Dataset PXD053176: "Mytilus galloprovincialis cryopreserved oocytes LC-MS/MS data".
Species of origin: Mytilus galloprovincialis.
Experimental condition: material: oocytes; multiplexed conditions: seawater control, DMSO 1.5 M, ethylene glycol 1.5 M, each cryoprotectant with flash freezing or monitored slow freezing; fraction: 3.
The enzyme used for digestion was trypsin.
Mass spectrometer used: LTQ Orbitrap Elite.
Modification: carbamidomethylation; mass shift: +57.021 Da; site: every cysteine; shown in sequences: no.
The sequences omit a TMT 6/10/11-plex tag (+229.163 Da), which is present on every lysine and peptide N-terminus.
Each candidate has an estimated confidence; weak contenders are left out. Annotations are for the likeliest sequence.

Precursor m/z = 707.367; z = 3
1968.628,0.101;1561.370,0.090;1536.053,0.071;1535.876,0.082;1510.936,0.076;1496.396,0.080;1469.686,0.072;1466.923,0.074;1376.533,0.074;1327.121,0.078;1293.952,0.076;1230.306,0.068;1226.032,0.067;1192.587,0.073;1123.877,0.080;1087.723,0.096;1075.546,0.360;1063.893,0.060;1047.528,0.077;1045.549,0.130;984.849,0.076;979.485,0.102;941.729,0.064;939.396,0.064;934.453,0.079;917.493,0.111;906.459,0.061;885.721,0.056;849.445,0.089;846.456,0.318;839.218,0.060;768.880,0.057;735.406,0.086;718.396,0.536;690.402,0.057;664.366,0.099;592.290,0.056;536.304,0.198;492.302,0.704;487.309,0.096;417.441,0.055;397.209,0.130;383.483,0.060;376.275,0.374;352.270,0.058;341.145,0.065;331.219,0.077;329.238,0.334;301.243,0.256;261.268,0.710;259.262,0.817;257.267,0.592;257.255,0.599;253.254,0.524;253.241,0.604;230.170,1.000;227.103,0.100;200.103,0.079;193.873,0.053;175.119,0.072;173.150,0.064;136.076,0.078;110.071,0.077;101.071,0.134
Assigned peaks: y1 376.275 | y2 536.304 | y3 664.366 | y4 735.406 | y5 849.445 | y7 1075.546 | b1 329.238 | b2 492.302 | b4 718.396 | b5 846.456 | b6 917.493 | b7 1045.549 | a1 301.243 | a4 690.402 | internal PEN 341.145 | immonium Q 101.071 | immonium Y 136.076 | tag ion 230.170
Candidates, best first:
1. VYPEQAQPENAQCK (prob. 0.99)
PTMs: only the fixed ones | Molecular formula: C86[13C]8H148N22[15N]2O29S | Intensity explained: 42% | Cleavages seen: 11 of 13 | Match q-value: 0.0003 | Protein match: Low-density lipoprotein receptor-related protein 4 (MGAL_10B001172, A0A8B6GDJ8) | Protein's organism: Mytilus galloprovincialis | Measured neutral mass: 2119.079 Da | Order not shown by the fragments: P3-E4, P8-E9